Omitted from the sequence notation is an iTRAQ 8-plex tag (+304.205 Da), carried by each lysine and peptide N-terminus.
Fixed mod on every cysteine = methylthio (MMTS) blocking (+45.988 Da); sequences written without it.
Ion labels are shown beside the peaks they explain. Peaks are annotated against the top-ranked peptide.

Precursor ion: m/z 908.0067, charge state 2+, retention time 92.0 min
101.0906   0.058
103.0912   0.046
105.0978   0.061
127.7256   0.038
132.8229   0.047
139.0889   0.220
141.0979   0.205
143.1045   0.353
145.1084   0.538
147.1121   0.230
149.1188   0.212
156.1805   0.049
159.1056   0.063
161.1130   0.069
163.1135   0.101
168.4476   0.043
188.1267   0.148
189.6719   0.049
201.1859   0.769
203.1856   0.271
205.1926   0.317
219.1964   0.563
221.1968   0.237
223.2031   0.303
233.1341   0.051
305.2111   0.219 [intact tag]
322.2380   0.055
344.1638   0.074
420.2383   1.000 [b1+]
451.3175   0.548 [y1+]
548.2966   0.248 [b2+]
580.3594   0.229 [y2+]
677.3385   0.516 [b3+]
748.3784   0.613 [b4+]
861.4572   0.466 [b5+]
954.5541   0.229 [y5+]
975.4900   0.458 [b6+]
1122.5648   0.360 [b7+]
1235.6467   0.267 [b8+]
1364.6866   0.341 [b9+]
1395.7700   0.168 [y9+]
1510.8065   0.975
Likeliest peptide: DQEAINFLEK
Confidence in the match: 0.99
Not ruled out: -
Elemental formula: C67[13C]14H131N19[15N]2O25; Calculated monoisotopic mass: 1814.0035 Da; Precursor mass error: -2.6 ppm; Observed mass: 1813.999 Da

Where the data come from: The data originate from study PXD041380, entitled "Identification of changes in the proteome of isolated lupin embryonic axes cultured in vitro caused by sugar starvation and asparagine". Organisms in this study: Lupinus albus and Lupinus mutabilis. Sample conditions: material: embryonic axes; time: 96 h in vitro culture; medium: Heller medium. The digestion used trypsin. The spectra were recorded on Q Exactive.